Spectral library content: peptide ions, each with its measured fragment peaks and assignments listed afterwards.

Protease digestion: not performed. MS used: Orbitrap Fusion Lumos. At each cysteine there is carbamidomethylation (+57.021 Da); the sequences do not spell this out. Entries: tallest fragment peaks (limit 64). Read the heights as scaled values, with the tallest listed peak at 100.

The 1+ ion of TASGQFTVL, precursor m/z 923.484
MZ=101.070 h=20.0 ann=imm(Q)
MZ=120.080 h=15.1 ann=imm(F)
MZ=129.101 h=16.7
MZ=145.060 h=20.3
MZ=145.096 h=14.4 ann=a2
MZ=149.045 h=17.8
MZ=162.087 h=22.6
MZ=173.091 h=27.8 ann=b2
MZ=178.150 h=15.0
MZ=183.148 h=68.8
MZ=186.086 h=41.9
MZ=201.122 h=15.2
MZ=211.143 h=66.9
MZ=231.112 h=26.1
MZ=231.169 h=14.6 ann=y2
MZ=249.122 h=26.5
MZ=260.123 h=26.8 ann=b3
MZ=268.165 h=17.3
MZ=273.118 h=100.0 ann=int SGQ
MZ=299.133 h=34.8 ann=b4-18
MZ=316.160 h=19.4
MZ=330.180 h=23.9
MZ=333.154 h=14.9 ann=int GQF
MZ=334.170 h=53.3
MZ=339.127 h=16.6
MZ=342.143 h=13.7
MZ=344.155 h=26.8 ann=int ASGQ
MZ=356.156 h=14.7
MZ=359.169 h=25.5
MZ=375.164 h=21.9
MZ=381.247 h=19.1
MZ=383.191 h=63.1
MZ=392.193 h=18.9
MZ=399.164 h=16.5
MZ=400.181 h=15.0
MZ=409.182 h=15.2
MZ=410.164 h=14.6
MZ=416.191 h=16.2
MZ=420.186 h=26.4 ann=int SGQF
MZ=427.192 h=51.0 ann=b5-18
MZ=428.175 h=15.1 ann=b5-17
MZ=434.201 h=15.9 ann=int GQFT
MZ=445.202 h=63.2 ann=b5
MZ=468.185 h=21.3
MZ=485.212 h=17.6
MZ=486.195 h=26.6
MZ=491.222 h=15.1
MZ=503.222 h=47.0
MZ=521.235 h=19.6
MZ=529.234 h=17.7
MZ=547.249 h=24.6
MZ=556.252 h=17.0
MZ=557.230 h=18.9
MZ=564.274 h=16.7 ann=a6
MZ=574.258 h=46.8 ann=b6-18
MZ=592.271 h=23.7 ann=b6
MZ=602.294 h=16.4
MZ=639.290 h=14.1
MZ=640.271 h=18.2
MZ=657.298 h=39.2
MZ=658.278 h=20.9
MZ=675.307 h=52.3 ann=b7-18
MZ=693.316 h=21.4 ann=b7
MZ=810.368 h=45.2
Probability correct: 99%

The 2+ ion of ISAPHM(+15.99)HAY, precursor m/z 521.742
MZ=110.071 h=4.9 ann=imm(H)
MZ=129.102 h=50.3
MZ=136.075 h=5.5 ann=imm(Y)
MZ=155.117 h=2.9
MZ=173.128 h=10.7 ann=a2
MZ=182.081 h=7.8 ann=y1
MZ=183.112 h=17.3 ann=b2-18
MZ=187.144 h=2.5
MZ=200.138 h=4.4
MZ=201.123 h=11.4 ann=b2
MZ=209.128 h=2.5
MZ=226.155 h=10.9
MZ=235.117 h=2.1 ann=int PH
MZ=253.117 h=6.4 ann=y2
MZ=254.149 h=12.4 ann=b3-18
MZ=261.153 h=4.0
MZ=279.132 h=2.1
MZ=305.638 h=2.1
MZ=331.145 h=2.5
MZ=339.143 h=2.9
MZ=354.248 h=2.1
MZ=364.233 h=2.2
MZ=366.664 h=2.1
MZ=367.166 h=3.4
MZ=374.662 h=2.7
MZ=382.152 h=4.3 ann=int PHM(+15.99)
MZ=389.684 h=4.2
MZ=390.176 h=5.6 ann=y3
MZ=395.685 h=6.4 ann=b7(2+)
MZ=409.194 h=8.4
MZ=417.206 h=5.1
MZ=440.208 h=2.6
MZ=456.192 h=3.0 ann=y8-18(2+)
MZ=465.734 h=2.0
MZ=473.209 h=2.3
MZ=485.220 h=2.1
MZ=496.322 h=3.5
MZ=498.339 h=2.5
MZ=500.355 h=2.6
MZ=519.210 h=3.7 ann=int PHM(+15.99)H
MZ=526.249 h=2.9
MZ=537.211 h=8.9 ann=y4
MZ=570.057 h=2.0
MZ=590.248 h=18.0 ann=int PHM(+15.99)HA
MZ=610.272 h=3.8 ann=y5-64
MZ=640.413 h=2.6
MZ=649.283 h=2.2
MZ=674.268 h=28.4 ann=y5
MZ=677.282 h=4.2
MZ=707.324 h=37.7 ann=y6-64
MZ=740.819 h=2.7
MZ=748.316 h=5.9
MZ=766.416 h=2.2
MZ=771.322 h=100.0 ann=y6
MZ=778.362 h=9.0 ann=y7-64
MZ=790.365 h=4.7 ann=b7
MZ=817.380 h=4.3
MZ=842.359 h=35.2 ann=y7
MZ=861.401 h=10.4 ann=b8
MZ=865.389 h=26.4 ann=y8-64
MZ=929.391 h=65.6 ann=y8
MZ=978.474 h=9.5
MZ=1012.701 h=3.0
MZ=1042.473 h=30.2 ann=prec
Probability correct: 99%